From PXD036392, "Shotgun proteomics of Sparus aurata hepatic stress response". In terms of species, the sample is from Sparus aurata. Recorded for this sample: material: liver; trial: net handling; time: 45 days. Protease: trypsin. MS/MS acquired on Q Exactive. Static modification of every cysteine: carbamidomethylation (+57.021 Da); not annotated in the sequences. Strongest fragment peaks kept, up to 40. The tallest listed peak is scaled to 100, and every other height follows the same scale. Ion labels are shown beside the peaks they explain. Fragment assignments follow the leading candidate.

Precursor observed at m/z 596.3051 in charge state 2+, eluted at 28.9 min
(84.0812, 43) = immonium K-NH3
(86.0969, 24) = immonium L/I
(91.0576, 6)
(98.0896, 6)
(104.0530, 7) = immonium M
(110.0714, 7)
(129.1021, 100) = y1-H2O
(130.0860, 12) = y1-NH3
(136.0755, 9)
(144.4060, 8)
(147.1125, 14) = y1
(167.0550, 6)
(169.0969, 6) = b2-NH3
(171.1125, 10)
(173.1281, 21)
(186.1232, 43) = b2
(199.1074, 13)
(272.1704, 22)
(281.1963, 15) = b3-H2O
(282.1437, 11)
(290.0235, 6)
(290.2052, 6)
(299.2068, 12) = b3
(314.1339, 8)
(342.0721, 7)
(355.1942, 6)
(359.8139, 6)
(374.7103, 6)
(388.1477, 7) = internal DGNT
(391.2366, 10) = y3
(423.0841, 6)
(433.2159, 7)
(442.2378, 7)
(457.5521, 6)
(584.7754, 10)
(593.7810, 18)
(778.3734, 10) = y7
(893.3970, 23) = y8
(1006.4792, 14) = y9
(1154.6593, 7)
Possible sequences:
* GKLDGNTDLMK | 99%
Molecular formula: C49H86N14O18S
Mass error: -0.7 ppm
Cleavages seen: 5 of 10
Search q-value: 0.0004
From protein: isocitrate dehydrogenase (NADP(+)) (IDH2, A0A671WT70)
Position in protein: 474-484
Organism: Sparus aurata
Neutral mass: 1190.596 Da
Order not shown by the fragments: G1-K2, G5-D8, L9-M10